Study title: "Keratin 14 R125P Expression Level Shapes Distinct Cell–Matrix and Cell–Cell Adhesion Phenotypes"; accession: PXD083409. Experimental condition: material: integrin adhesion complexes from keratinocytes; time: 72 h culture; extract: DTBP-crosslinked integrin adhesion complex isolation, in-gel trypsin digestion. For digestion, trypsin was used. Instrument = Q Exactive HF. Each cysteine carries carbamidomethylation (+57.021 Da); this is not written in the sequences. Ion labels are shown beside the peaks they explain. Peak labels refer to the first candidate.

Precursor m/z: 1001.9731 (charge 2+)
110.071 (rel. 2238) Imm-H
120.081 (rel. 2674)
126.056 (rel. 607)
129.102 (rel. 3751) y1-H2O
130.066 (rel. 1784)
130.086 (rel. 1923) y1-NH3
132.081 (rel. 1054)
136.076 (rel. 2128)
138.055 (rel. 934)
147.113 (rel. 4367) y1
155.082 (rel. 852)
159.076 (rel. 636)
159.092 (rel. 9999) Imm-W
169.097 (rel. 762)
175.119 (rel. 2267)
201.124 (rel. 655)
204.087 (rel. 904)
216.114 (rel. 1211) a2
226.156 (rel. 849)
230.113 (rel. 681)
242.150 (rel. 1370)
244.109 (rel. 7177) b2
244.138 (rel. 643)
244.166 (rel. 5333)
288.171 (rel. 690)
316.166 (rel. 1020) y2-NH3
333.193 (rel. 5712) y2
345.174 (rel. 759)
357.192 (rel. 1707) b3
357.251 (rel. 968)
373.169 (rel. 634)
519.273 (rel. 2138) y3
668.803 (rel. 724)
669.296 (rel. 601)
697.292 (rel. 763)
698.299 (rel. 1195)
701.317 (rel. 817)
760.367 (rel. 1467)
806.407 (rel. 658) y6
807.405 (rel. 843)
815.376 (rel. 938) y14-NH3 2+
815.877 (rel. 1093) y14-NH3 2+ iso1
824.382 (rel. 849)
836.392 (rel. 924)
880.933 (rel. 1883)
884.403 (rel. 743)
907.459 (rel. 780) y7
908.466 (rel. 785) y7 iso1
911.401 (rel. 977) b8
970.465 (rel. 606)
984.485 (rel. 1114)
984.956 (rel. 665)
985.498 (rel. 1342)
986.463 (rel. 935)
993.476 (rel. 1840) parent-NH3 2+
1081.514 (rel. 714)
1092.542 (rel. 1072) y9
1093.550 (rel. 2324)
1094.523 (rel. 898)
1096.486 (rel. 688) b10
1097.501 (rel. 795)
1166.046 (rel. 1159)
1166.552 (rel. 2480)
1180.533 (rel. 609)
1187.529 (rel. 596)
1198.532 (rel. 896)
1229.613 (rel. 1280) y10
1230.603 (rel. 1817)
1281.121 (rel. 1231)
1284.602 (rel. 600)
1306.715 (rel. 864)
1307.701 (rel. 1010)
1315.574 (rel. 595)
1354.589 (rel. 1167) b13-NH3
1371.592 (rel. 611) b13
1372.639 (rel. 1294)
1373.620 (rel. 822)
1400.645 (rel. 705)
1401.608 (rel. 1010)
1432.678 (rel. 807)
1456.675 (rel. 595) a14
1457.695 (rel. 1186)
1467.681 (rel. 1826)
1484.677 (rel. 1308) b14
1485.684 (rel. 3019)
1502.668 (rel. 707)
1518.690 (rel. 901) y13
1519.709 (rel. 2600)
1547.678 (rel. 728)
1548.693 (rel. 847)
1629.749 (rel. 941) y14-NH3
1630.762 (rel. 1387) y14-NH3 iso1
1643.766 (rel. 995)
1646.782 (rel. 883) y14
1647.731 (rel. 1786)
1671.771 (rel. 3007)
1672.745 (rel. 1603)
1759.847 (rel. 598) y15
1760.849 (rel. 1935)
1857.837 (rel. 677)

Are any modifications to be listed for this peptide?
None to report.

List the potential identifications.
GWLQSSDHGQTSSLWWK
Reliability: 0.99

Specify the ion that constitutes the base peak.
For m/z 159.092, the assignment is Imm-W: the immonium ion of tryptophan.

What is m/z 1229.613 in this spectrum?
The ion y10 accounts for m/z 1229.613: the last 10 residues (HGQTSSLWWK), charge 1+.